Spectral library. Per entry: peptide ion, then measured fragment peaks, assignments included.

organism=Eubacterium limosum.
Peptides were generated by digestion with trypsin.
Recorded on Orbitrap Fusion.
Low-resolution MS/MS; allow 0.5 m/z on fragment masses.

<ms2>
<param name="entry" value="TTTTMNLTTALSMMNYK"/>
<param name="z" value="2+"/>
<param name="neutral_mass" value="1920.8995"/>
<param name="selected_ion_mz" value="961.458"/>
<mzs>424.2 555.3 686.3 687.3 727.4 745.4 746.4 763.4 773.4 774.4 775.5 777.0 808.9 847.5 860.6 875.8 886.5 887.5 911.9 920.7 926.4 927.3 928.4 930.3 931.1 935.7 936.5 939.9 940.8 941.7 943.8 944.5 947.4 952.7 953.6 1000.5 1001.5 1018.4 1036.3 1037.3 1058.5 1059.5 1113.6 1131.6 1132.6 1133.9 1134.9 1149.6 1150.5 1159.6 1160.6 1161.7 1190.5 1201.7 1204.7 1218.8 1272.8 1273.8 1314.0 1367.8 1386.8 1387.7 1614.9 1615.9</mzs>
<intensities>95 197 194 85 74 80 92 77 587 238 67 64 65 58 84 269 295 96 64 100 1000 174 92 123 64 95 105 86 846 292 390 266 73 257 108 106 90 78 111 60 222 158 126 130 123 182 69 191 71 330 275 64 77 62 61 90 91 62 64 68 218 118 61 75</intensities>
<label>"y3" "y4" "y5" "y5 iso1" "" "b7-H2O" "b7-NH3" "b7" "y6" "y6 iso1" "" "" "" "b8-NH3" "y15^2+" "" "y7" "y7 iso1" "" "" "" "" "" "" "" "" "" "" "" "" "" "" "b9-H2O" "parent-H2O^2+" "" "" "" "b10-H2O" "" "" "y9" "y9 iso1" "" "b11-H2O" "" "" "" "b11" "b11 iso1" "y10" "y10 iso1" "" "" "" "" "" "y11" "y11 iso1" "" "b13" "y12" "y12 iso1" "" ""</label>
</ms2>
Reliability: 99%

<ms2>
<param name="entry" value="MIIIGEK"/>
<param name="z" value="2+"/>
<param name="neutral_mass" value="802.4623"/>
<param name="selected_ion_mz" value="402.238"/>
<mzs>129.1 147.1 172.1 217.1 218.1 231.1 245.1 246.1 251.0 272.1 291.6 300.2 301.1 307.2 313.2 325.0 333.2 337.1 343.1 357.1 358.2 359.1 361.1 362.0 367.1 378.4 381.2 384.2 385.2 389.1 390.5 393.0 393.8 395.8 411.5 444.3 446.3 447.2 459.7 471.2 496.7 501.9 503.3 504.1 505.2 527.2 528.4 546.2 549.2 559.3 560.2 561.1 573.3 575.4 624.5 672.4 673.4 689.3 690.4</mzs>
<intensities>11 11 110 569 47 20 320 38 11 33 13 52 30 15 14 12 91 16 14 12 76 21 16 13 26 66 14 84 113 14 20 79 83 37 15 10 142 14 11 33 10 11 170 49 10 14 10 16 10 1000 239 15 18 18 13 211 57 55 22</intensities>
<label>"" "" "" "a2" "" "" "b2" "" "" "" "" "" "" "" "" "" "y3" "" "" "" "b3" "b3 iso1" "" "" "" "" "" "" "" "" "" "" "" "" "" "" "y4" "y4 iso1" "" "b4" "" "" "" "" "" "" "" "" "" "y5" "y5 iso1" "" "" "" "" "y6" "y6 iso1" "" ""</label>
</ms2>
Reliability: 98%

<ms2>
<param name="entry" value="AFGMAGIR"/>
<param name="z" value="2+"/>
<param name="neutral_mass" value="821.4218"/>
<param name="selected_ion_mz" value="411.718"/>
<mzs>120.1 157.1 175.1 185.1 191.1 192.1 219.1 220.2 237.2 256.2 265.1 276.1 288.2 302.7 319.6 320.4 331.2 332.2 333.7 345.3 346.2 347.7 364.2 376.3 378.4 379.2 380.2 381.4 389.3 397.5 399.4 401.0 402.1 402.9 405.4 416.3 417.3 432.3 450.3 458.4 477.3 478.2 479.2 491.3 535.2 538.3 539.4 547.3 548.3 557.4 558.3 559.5 604.3 605.3 606.3 638.4 639.3 648.3</mzs>
<intensities>85 21 35 30 337 25 292 23 39 13 48 58 22 11 81 19 87 28 13 162 23 14 17 83 10 111 11 14 14 12 17 11 31 258 126 126 30 11 16 45 11 83 27 37 12 38 15 55 15 86 22 12 1000 255 18 97 24 18</intensities>
<label>"imm(F)" "y1-H2O" "y1" "" "a2" "" "b2" "" "" "" "" "b3" "y2" "" "" "" "" "" "" "y3" "" "" "" "y7^2+" "" "a4" "" "" "" "" "" "" "" "parent-H2O^2+" "" "y4" "y4 iso1" "" "" "" "" "b5" "b5 iso1" "" "" "" "" "y5" "y5 iso1" "" "" "" "y6" "y6 iso1" "" "" "" ""</label>
</ms2>
Reliability: 99%

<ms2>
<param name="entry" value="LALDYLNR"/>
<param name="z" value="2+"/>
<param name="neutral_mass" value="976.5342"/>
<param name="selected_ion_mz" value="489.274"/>
<mzs>157.1 185.2 204.2 253.2 289.3 298.2 299.3 319.4 381.8 395.8 397.5 402.3 404.6 405.3 413.3 433.0 436.6 439.0 461.3 462.6 463.4 467.6 468.6 471.5 472.3 474.0 475.1 476.8 477.8 480.0 480.8 482.0 482.7 483.5 538.4 539.5 563.4 565.3 566.4 572.2 573.0 574.3 576.4 577.4 578.4 579.4 657.2 658.0 676.4 679.4 680.4 681.3 689.5 694.4 695.4 696.5 763.5 764.4 775.5 792.5 793.5 794.4 808.5 864.5</mzs>
<intensities>136 332 76 116 85 91 71 112 137 88 311 191 763 249 188 66 77 135 67 212 301 146 316 74 79 94 105 180 99 294 972 68 354 204 88 106 75 321 85 827 876 71 95 69 68 73 236 537 69 150 711 140 81 109 132 66 74 190 146 151 1000 413 149 78</intensities>
<label>"a2 or y1-H2O" "b2" "" "" "y2" "b3" "" "" "" "" "y6^2+" "y3" "" "" "b4" "" "" "" "" "" "" "" "" "" "" "" "" "" "" "" "" "" "" "" "" "" "" "y4" "y4 iso1" "" "" "" "b5" "" "" "" "" "" "" "" "y5" "y5 iso1" "b6" "" "" "" "" "" "" "" "y6" "y6 iso1" "" "y7"</label>
</ms2>
Reliability: 99%

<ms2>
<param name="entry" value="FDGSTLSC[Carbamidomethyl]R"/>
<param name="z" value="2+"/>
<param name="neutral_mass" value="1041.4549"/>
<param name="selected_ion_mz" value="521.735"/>
<mzs>217.1 235.2 246.2 263.0 320.1 335.3 337.4 361.2 405.9 407.1 422.3 423.2 426.9 438.7 446.4 483.6 486.1 487.0 488.1 489.5 490.3 491.6 494.9 495.6 500.8 503.7 504.4 505.2 506.2 507.2 508.1 509.2 512.0 513.0 515.3 515.9 516.6 535.4 536.3 558.4 567.2 585.3 586.4 590.2 602.3 603.4 621.3 622.3 636.4 637.4 642.4 643.3 651.2 658.4 680.0 687.1 689.5 695.7 723.5 755.5 780.4 781.4 841.6 895.4</mzs>
<intensities>102 125 134 250 84 168 92 111 97 132 547 121 211 111 93 89 202 180 155 93 110 110 474 111 302 670 318 161 79 171 134 170 128 1000 438 240 146 379 125 93 79 131 98 208 96 351 163 81 385 217 84 80 101 187 84 94 115 93 90 90 591 289 126 129</intensities>
<label>"" "a2" "" "b2" "b3" "y2" "" "" "" "b4" "y3" "y3 iso1" "" "" "" "" "" "" "" "" "b5-H2O" "" "" "" "" "" "" "" "" "" "" "" "" "parent-H2O^2+" "" "" "" "y4" "y4 iso1" "" "" "" "" "" "" "b6-H2O" "b6" "b6 iso1" "y5" "" "" "" "" "" "" "" "" "" "y6" "" "y7" "y7 iso1" "" "y8"</label>
</ms2>
Reliability: 99%